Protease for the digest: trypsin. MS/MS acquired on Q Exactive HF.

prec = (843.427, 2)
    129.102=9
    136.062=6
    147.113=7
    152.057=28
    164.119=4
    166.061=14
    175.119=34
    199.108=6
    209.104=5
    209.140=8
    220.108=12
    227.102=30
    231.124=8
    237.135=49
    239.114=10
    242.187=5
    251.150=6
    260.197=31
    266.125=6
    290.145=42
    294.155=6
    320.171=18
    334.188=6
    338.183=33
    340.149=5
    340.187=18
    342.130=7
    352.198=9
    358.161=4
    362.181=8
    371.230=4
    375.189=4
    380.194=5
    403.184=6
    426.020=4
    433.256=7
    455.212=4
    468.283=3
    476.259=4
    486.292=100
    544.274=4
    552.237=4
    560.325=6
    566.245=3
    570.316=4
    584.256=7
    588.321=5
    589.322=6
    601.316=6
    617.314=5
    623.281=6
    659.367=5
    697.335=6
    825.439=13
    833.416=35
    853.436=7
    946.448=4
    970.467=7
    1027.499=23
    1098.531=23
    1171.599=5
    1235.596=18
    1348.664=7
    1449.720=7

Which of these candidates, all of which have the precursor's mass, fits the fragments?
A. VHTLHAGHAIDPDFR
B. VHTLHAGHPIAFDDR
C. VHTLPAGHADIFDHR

Option B.

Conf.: 0.99
Peak assignments:
- y1, 175.119
- HA internal, 209.104
- a2, 209.140
- b2, 237.135
- HT internal, 239.114
- LH internal, 251.150
- HAG internal, 266.125
- y2, 290.145
- b3-H2O, 320.171
- HTL-H2O internal, 334.188
- b3, 338.183
- HTL internal, 352.198
- HAGH internal, 403.184
- b4-H2O, 433.256
- PIAFD internal, 544.274
- y4, 552.237
- b5-H2O, 570.316
- b5, 588.321
- y5, 623.281
- b6, 659.367
- y7, 833.416
- b8, 853.436
- y8, 970.467
- y9, 1027.499
- y10, 1098.531
- y11, 1235.596
- y12, 1348.664
- y13, 1449.720